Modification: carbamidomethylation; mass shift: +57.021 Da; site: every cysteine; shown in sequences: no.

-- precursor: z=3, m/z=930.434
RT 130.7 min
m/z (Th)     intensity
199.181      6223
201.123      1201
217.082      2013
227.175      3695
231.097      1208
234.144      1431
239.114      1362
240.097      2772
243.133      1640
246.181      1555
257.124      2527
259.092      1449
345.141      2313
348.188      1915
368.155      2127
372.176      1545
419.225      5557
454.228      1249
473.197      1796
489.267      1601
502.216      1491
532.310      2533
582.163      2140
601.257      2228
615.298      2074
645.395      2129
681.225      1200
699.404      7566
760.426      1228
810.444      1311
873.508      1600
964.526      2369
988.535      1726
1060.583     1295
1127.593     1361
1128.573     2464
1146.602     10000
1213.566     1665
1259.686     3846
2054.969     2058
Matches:
* LLEEWTEEDEQLM(+15.99)YHQPINEVK (probable)
Calculated mass: 2788.2902 Da
Matched intensity: 31%
Cleavages seen: 6 of 21
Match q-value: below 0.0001
Source protein: ATP synthase subunit b (G4VJX8)
Organism: Schistosoma mansoni
Precursor neutral mass: 2788.280 Da
Matched peaks:
199.181 → a2
227.175 → b2
246.181 → y2
372.176 → internal LEE
454.228 → internal PINE
489.267 → y4
699.404 → y6
810.444 → y7-NH3
964.526 → y8
1127.593 → y9
2054.969 → y17-CH4SO
Another precursor seems to contribute: SEQQQISADLDLIANSK [z=2] - b2 217.082, y2 234.144, b3 345.141, y3 348.188, y4 419.225, b4 473.197, y5 532.310, b5 601.257, y6 645.395, y8 873.508, y9 988.535, y11 1146.602, y12 1259.686

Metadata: The biological source of the sample is Schistosoma mansoni. Experimental condition: material: male head; time: adult, 45 days after mouse infection; sex: male. Digestion enzyme: trypsin.